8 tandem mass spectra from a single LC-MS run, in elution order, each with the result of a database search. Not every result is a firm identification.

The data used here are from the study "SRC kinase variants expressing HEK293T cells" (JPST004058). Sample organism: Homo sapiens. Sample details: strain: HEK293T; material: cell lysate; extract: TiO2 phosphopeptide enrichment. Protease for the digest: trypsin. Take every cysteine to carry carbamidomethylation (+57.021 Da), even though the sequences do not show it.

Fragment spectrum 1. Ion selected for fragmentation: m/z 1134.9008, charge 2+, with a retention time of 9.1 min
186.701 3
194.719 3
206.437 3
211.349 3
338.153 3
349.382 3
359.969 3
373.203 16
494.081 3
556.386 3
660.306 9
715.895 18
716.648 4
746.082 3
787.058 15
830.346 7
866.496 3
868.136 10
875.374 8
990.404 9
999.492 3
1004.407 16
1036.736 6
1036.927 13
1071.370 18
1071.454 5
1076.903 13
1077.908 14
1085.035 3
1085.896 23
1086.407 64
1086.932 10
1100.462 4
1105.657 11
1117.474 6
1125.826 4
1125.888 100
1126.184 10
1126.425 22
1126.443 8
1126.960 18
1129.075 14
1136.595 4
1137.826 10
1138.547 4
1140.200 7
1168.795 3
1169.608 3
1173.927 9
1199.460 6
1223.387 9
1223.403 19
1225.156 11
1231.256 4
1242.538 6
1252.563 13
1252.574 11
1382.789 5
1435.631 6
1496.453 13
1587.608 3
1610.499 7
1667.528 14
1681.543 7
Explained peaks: y3 = 373.20, y8 = 875.37, y9 = 990.40, y13 = 1496.45, y15 = 1681.54, b14 = 1610.50, b15 = 1667.53, prec-H3PO4++ = 1085.90, prec-H2O++ = 1125.89
Proposed peptide: ENQSEGKGS(ph)DS(ph)DSEGDNPEK [85%]
Formula: C80H127N25O48P2 | Backbone bonds with an ion: 7 of 19 | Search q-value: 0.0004

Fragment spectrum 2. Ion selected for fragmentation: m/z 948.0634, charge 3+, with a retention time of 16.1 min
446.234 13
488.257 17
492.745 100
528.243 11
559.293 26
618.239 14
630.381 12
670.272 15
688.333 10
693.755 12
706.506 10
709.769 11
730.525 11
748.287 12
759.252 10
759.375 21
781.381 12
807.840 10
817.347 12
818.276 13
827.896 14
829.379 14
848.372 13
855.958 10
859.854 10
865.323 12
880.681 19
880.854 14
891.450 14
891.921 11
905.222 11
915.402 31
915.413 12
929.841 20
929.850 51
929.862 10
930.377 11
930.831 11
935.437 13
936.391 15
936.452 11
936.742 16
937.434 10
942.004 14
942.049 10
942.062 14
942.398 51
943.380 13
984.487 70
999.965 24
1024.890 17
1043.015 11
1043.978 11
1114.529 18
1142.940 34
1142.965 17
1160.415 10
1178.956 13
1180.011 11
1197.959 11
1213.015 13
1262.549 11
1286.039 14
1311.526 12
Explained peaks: y5 = 488.26, y6 = 559.29, y8 = 759.38, y10 = 984.49, y10++ = 492.75, b16++ = 865.32, b17++ = 929.85, y25-H2O++ = 1311.53, b17-H3PO4++ = 880.85, b23-NH3++ = 1197.96, prec-H3PO4+++ = 915.40, prec-H2O+++ = 942.06
Proposed peptide: TTES(ph)GSDSESKPDQEAEPQEAAGAQGR [15%] or T(ph)TESGSDSESKPDQEAEPQEAAGAQGR [10%] or TTESGS(ph)DSESKPDQEAEPQEAAGAQGR [10%] or TTESGSDSES(ph)KPDQEAEPQEAAGAQGR [10%]
The fragments leave the site open.

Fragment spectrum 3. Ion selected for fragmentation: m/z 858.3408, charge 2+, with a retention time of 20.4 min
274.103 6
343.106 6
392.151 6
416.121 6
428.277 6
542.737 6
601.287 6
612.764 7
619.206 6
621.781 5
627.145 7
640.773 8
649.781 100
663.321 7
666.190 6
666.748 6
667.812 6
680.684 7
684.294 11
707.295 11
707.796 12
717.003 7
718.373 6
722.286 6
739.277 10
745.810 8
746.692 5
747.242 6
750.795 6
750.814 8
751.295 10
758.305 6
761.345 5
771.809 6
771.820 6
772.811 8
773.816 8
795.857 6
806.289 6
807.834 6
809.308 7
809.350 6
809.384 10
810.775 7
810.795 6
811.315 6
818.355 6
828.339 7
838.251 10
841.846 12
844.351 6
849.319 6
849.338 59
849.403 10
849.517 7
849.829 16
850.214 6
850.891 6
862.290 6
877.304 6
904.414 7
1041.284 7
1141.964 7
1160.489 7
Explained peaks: y10 = 1160.49, y12++ = 750.80, b6 = 806.29, b7 = 877.30, a7 = 849.32, prec-H3PO4++ = 809.35, prec-H2O++ = 849.34, prec-NH3++ = 849.83, y12++ isotope = 751.30
Proposed peptide: TNPY(ph)SYAM(ox)STEEAR [75%] or TNPYSY(ph)AM(ox)STEEAR [10%]
The fragments leave the site open.

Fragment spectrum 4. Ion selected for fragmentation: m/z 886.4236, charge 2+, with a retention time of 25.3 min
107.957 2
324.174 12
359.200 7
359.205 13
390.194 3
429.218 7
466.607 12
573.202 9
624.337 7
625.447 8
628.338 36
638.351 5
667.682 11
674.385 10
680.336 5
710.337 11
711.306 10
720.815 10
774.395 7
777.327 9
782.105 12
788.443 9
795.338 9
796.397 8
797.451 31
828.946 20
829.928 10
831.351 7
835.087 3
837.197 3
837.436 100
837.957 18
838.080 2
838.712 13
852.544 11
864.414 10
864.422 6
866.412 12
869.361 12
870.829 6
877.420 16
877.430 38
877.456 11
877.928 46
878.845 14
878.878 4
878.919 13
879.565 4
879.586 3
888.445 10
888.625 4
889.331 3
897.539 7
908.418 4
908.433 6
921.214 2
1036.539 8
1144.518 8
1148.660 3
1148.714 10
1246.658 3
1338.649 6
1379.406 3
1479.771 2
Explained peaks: y3 = 359.21, y6 = 628.34, y7 = 795.34, y8 = 908.42, y9 = 1036.54, y11 = 1246.66, b3 = 359.20, b7 = 864.42, b9 = 1144.52, y7-H2O = 777.33, y11-H3PO4 = 1148.66, b6-H3PO4 = 638.35, prec-H3PO4++ = 837.44, prec-H2O++ = 877.42
Proposed peptide: KTES(ph)PIKLS(ph)PATPSR [80%] or KT(ph)ESPIKLS(ph)PATPSR [15%]
The fragments leave the site open.

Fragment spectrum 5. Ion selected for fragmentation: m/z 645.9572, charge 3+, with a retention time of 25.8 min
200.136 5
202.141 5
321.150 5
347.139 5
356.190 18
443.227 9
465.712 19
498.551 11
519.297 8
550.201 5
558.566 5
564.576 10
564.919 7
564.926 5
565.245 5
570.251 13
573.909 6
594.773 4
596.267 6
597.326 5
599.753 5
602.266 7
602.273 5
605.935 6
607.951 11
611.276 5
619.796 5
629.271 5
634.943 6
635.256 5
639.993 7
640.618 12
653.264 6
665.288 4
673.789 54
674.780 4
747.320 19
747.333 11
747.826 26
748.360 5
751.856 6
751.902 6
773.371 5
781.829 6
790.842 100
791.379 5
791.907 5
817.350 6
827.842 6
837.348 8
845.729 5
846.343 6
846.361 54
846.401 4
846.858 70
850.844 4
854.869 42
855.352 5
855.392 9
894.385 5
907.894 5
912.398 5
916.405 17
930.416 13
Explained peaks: y4 = 519.30, y7 = 930.42, y7++ = 465.71, y11++ = 673.79, y12++ = 747.32, y13++ = 790.84, y14++ = 854.87, y14+++ = 570.25, b3 = 356.19, b4 = 443.23, b7 = 748.36, y7-H2O = 912.40, y13-H2O++ = 781.83, y14-NH3++ = 846.36, a2 = 200.14, y12++ isotope = 747.83, y14-NH3++ isotope = 846.86
Proposed peptide: NLQSFGTEEPAY(ph)STRR [90%]
Formula: C79H123N24O31P | Backbone bonds with an ion: 7 of 15 | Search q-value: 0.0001

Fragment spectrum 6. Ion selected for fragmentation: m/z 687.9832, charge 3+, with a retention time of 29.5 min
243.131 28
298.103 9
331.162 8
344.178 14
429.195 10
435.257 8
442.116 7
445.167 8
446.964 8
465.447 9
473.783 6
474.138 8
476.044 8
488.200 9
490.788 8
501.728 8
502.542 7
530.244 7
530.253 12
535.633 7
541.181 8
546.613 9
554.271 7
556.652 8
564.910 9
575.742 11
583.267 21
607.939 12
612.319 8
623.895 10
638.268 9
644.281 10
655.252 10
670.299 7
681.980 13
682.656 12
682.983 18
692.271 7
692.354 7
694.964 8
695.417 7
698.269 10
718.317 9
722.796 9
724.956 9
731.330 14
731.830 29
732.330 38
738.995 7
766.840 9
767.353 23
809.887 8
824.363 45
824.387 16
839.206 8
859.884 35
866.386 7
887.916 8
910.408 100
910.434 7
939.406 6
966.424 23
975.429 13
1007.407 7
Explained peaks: y11++ = 731.33, y12++ = 766.84, y13++ = 824.36, y14++ = 859.88, y15++ = 910.41, b2 = 243.13, b3 = 344.18, b5 = 530.24, y9-H2O++ = 638.27, y16-NH3++ = 966.42, b6-H2O = 583.27, prec-H2O+++ = 681.98
Proposed peptide: LETADAPARLEYY(ph)ENAR [45%] or LETADAPARLEY(ph)YENAR [40%]
The fragments leave the site open.

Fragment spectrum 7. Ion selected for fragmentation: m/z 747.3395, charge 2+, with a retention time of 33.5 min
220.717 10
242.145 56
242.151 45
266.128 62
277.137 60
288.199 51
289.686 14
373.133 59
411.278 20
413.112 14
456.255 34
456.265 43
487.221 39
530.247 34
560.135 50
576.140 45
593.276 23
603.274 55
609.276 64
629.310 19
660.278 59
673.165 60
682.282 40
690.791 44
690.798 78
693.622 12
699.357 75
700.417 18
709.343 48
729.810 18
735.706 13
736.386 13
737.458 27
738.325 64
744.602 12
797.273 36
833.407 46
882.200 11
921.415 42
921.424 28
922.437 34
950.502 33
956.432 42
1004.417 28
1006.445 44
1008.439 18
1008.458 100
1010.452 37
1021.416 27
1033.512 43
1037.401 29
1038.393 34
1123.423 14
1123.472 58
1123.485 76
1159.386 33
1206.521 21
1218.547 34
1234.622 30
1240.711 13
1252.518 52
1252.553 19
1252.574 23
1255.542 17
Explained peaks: y6 = 921.42, y7 = 1008.46, y8 = 1123.49, y9 = 1252.52, y10++ = 690.80, b2 = 242.15, y10-NH3++ = 682.28, prec-H2O++ = 738.33
Proposed peptide: LQEDSY(ph)NYLIR [70%] or LQEDSYNY(ph)LIR [30%]
The fragments leave the site open.

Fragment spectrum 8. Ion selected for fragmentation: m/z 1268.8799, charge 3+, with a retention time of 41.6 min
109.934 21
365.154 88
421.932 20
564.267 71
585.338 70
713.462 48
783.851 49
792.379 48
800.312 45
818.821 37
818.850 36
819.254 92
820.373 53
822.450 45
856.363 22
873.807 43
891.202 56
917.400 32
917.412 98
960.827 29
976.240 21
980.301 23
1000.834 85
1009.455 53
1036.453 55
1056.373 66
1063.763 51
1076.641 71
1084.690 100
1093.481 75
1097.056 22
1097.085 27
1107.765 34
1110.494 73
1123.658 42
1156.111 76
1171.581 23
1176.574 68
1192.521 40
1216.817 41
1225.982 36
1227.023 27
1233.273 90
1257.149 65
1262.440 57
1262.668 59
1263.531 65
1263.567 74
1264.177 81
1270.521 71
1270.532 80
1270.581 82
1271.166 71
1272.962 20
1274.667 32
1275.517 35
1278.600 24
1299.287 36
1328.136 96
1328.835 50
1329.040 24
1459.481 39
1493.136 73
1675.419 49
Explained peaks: y5 = 585.34, y18++ = 917.40, y20++ = 1009.46, y22++ = 1093.48, y29++ = 1493.14, b7 = 820.37, b8 = 917.41, b11 = 1275.52, y21-NH3++ = 1036.45, y24-NH3++ = 1192.52, a7 = 792.38
Proposed peptide: DTLDDLFPNEDEQSPAPSPGGGDVSGQHGGY(ph)EIPAR [50%] or DTLDDLFPNEDEQSPAPSPGGGDVS(ph)GQHGGYEIPAR [5%]
The fragments leave the site open.